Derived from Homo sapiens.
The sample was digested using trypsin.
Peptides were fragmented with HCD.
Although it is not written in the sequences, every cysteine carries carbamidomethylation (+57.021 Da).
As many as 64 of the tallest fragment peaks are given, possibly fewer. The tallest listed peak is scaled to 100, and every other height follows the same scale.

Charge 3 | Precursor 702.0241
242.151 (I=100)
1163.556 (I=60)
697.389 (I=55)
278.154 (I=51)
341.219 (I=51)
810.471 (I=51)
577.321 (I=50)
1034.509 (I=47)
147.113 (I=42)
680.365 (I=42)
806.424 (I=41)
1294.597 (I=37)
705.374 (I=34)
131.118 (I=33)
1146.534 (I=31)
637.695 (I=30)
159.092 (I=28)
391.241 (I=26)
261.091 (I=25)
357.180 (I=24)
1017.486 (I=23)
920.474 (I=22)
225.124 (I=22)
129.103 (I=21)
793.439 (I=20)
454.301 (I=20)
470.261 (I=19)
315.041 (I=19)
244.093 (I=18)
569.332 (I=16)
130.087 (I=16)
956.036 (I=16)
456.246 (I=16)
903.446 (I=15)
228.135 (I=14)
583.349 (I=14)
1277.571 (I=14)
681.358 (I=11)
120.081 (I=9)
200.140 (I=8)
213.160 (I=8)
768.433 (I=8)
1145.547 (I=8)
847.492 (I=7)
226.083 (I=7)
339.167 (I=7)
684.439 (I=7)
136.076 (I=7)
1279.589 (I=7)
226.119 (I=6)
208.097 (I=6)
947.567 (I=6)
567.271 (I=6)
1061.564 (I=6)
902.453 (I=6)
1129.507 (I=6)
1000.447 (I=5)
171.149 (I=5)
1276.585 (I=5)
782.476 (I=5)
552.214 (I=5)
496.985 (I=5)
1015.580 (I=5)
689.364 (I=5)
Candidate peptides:
- LQVLENIMENNTQWLMK (prob. 0.99)
Elemental formula: C92H150N24O28S2
Calculated monoisotopic mass: 2103.0493 Da
Explained intensity: 82%
Backbone bonds with an ion: 15 of 16
Protein's organism: Homo sapiens
Precursor neutral mass: 2103.050 Da
Residues the ladder does not order: L1-Q2
Annotated peaks: 129.10 [y1-H2O], 130.09 [y1-NH3], 147.11 [y1], 159.09 [imm. W], 200.14 [internal-QV-CO], 213.16 [internal-VL], 225.12 [b2-NH3], 226.08 [internal-EN-H2O], 228.14 [internal-QV], 242.15 [b2], 244.09 [internal-EN], 261.09 [internal-ME], 278.15 [y2], 339.17 [internal-LEN-H2O], 341.22 [b3], 357.18 [internal-LEN], 391.24 [y3], 454.30 [b4], 456.25 [internal-VLEN], 470.26 [internal-QVLE], 577.32 [y4], 583.35 [b5], 680.37 [b6-NH3], 697.39 [b6], 705.37 [y5], 782.48 [a7], 793.44 [b7-NH3], 806.42 [y6], 810.47 [b7], 902.45 [y7-H2O], 903.45 [y7-NH3], 920.47 [y7], 1017.49 [y8-NH3], 1034.51 [y8], 1145.55 [y9-H2O], 1146.53 [y9-NH3], 1163.56 [y9], 1276.59 [y10-H2O], 1277.57 [y10-NH3], 1294.60 [y10]